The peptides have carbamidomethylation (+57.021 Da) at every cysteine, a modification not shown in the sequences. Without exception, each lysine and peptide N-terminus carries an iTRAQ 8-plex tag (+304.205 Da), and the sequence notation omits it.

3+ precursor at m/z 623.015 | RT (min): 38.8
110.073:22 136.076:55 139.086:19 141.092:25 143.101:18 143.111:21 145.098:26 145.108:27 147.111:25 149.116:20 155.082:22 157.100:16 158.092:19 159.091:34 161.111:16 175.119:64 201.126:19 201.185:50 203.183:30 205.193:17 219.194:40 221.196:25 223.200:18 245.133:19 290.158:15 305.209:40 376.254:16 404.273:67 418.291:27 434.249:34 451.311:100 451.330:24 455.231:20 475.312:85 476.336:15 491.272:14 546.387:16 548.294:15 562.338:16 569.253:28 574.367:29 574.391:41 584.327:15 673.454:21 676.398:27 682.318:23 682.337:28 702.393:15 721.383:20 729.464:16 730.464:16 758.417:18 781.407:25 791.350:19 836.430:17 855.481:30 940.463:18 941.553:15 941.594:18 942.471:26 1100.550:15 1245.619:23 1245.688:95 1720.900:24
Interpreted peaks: y1 +R = 175.119, y4 +FSC = 569.253, y5 +L = 682.337, y6 +V = 781.407, b1 +V = 404.273, b2 +A = 475.312, b3 +V = 574.391, b4 +V = 673.454, b5 +G = 730.464, y1-NH3 = 158.092, a3 = 546.387
Shortlist:
#1 VAVVGPTGTVLFSCR | 0.99
Monoisotopic mass: 1866.0340 Da | Cleavages seen: 9 of 14 | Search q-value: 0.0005 | Species: Felis catus | Observed mass: 1866.023 Da

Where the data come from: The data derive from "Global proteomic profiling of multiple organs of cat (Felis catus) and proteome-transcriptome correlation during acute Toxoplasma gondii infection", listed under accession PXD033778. Source organism: Felis catus. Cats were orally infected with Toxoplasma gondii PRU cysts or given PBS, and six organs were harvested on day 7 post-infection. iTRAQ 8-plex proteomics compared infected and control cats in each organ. Sample conditions: time: 7 days post-infection. Proteins were cut into peptides with trypsin. MS instrument: TripleTOF 5600.